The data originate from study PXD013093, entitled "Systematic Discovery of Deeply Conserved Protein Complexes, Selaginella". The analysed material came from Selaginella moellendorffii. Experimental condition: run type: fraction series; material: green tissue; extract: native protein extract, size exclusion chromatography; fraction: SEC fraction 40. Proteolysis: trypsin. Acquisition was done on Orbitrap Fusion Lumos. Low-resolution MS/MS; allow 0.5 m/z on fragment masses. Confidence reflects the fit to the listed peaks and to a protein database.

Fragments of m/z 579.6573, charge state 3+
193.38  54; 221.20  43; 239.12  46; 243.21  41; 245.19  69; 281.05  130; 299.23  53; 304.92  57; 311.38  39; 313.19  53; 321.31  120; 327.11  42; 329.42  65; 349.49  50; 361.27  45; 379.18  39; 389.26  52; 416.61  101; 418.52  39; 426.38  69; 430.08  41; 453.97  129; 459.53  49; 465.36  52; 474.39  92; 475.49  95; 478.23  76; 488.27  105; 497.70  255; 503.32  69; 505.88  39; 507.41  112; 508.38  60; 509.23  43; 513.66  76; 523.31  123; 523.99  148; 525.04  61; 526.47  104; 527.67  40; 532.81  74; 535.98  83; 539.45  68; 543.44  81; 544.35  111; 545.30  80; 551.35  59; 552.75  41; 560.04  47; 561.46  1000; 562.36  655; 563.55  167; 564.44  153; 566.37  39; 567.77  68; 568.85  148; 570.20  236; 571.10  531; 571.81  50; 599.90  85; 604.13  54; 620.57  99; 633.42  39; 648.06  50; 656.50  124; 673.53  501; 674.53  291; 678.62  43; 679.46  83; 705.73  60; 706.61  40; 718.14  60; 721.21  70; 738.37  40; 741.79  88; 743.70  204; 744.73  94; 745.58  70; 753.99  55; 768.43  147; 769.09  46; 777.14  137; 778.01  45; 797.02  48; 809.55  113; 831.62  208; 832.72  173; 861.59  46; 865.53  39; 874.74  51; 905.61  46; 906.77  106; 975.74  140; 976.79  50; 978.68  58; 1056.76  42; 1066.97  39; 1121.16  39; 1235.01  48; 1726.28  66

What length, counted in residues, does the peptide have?
Peptide length = 17 residues.

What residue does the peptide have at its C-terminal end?
Lysine, K.

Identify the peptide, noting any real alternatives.
IAAAVLGFYSAGIENLK
Match confidence: 0.98

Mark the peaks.
503.32 (y4), 673.53 (y6), 831.62 (y8), 416.61 (y8(2+)), 571.10 (y10(2+)), 599.90 (y11(2+)), 741.79 (y14(2+)), 777.14 (y15(2+)), 426.38 (b5), 539.45 (b6), 743.70 (b8), 906.77 (b9), 453.97 (b9(2+)), 561.46 (b12(2+)), 1235.01 (b13), 975.74 (b10-H2O), 523.99 (b11-H2O(2+)), 497.70 (b10(2+) or y9(2+)), 656.50 (y12(2+) or y6-NH3), 674.53 (y6 13C), 976.79 (b10-H2O 13C)

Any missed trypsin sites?
The peptide contains none.

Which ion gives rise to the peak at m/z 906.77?
Peak m/z 906.77 -> b9: the first 9 residues (IAAAVLGFY), charge 1+.

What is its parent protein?
Bet v I/Major latex protein domain-containing protein (SELMODRAFT_406131, D8R1D3), residues 133 to 149 (not unique: other genes encoding it, 1).